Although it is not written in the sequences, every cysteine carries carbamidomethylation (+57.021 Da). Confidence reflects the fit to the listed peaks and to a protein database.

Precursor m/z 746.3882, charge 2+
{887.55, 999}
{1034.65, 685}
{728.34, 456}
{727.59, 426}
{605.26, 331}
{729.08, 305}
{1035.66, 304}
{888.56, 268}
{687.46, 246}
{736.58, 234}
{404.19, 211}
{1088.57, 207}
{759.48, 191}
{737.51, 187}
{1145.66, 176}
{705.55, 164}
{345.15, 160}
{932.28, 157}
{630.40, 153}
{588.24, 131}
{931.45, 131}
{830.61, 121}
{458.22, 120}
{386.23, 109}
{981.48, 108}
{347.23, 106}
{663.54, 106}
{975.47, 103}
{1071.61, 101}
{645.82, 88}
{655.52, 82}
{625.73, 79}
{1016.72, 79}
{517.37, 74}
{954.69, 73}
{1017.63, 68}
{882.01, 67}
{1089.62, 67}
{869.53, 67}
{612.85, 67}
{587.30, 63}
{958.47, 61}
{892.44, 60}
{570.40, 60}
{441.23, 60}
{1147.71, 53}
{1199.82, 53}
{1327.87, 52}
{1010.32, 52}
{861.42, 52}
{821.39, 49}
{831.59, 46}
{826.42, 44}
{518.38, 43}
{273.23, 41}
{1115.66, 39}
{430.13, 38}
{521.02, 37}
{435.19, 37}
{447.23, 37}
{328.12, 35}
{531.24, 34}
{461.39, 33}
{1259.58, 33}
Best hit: DNDLFGAELIGTVK - very strong
Modified residues: none
Molecular formula: C66H106N16O23
Calculated mass: 1490.7617 Da
Precursor mass error: +0.1 ppm
Explained intensity: 57%
Backbone bonds with an ion: 9 of 13
Neutral mass: 1490.762 Da
What each peak is:
b3-NH3 328.12
b3 345.15
y3 347.23
y4-H2O 386.23
y4 404.19
a4 430.13
b4-NH3 441.23
b4 458.22
y5 517.37
b5-H2O 587.30
b5-NH3 588.24
b5 605.26
y6 630.40
y7 759.48
y8 830.61
y8 M+1 831.59
y9-H2O 869.53
y9 887.55
y9 M+1 888.56
b9-NH3 958.47
b9 975.47
y10-H2O 1016.72
y10 1034.65
y10 M+1 1035.66
b10-NH3 1071.61
b10 1088.57
b10 M+1 1089.62
b11 1145.66
y11 1147.71

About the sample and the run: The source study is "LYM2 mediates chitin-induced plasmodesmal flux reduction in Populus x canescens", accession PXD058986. The sample analysed here came from Populus tremula x Populus alba. Sample details: strain: INRA 717-1B4; material: leaf; extract: chitin bead affinity pull-down, SDS-PAGE gel slice in-gel tryptic digest. The enzyme used for digestion was trypsin. The instrument was LTQ Orbitrap Velos. Expect fragment mass errors of up to 0.5 m/z.